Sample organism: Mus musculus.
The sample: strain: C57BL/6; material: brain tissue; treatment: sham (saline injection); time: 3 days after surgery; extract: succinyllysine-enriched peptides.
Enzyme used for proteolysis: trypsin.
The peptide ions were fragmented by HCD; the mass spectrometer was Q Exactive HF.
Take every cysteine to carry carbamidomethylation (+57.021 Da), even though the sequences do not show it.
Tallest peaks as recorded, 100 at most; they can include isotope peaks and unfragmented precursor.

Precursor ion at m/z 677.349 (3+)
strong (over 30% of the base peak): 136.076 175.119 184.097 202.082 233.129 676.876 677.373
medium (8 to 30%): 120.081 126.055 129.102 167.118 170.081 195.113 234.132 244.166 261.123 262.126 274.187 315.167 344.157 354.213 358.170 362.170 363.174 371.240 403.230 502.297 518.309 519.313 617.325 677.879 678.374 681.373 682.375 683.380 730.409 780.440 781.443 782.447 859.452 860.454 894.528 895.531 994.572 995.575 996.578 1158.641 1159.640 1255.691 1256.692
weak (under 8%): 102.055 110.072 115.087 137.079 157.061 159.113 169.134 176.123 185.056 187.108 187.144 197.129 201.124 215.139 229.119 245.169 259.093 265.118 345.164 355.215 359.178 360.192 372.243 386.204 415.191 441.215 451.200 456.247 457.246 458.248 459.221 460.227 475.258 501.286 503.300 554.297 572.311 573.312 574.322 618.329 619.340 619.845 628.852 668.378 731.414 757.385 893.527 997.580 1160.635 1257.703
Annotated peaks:
y1 +R: 175.119
y2 +V: 274.187
y3 +E: 403.230
y4 +V: 502.297
y5 +D: 617.325
y6 +I: 730.409
y7 +E: 859.452
b2 +SN: 202.082
b3 +L: 315.167
b4 +A: 386.204
b2-NH3: 185.056
b6-H2O: 554.297
imm(E): 102.055
y1 iso1: 176.123
y4 iso1: 503.300
y5 iso1: 618.329
y6 iso1: 731.414
y7 iso1: 860.454
Proposed peptide: SNLASVEELK[+100.0160]EIDVEVR (confidence 90%)
Mods: succinylation on K10; Elemental formula: C86H144N22O34; Monoisotopic mass: 2029.0215 Da; Intensity explained: 20%; From protein: Pyruvate dehydrogenase E1 component subunit alpha, somatic form, mitochondrial (Pdha1, P35486); Protein positions: 327-343; Cleavage: one end was not made by the enzyme; Order not shown by the fragments: S1-N2, S5-K10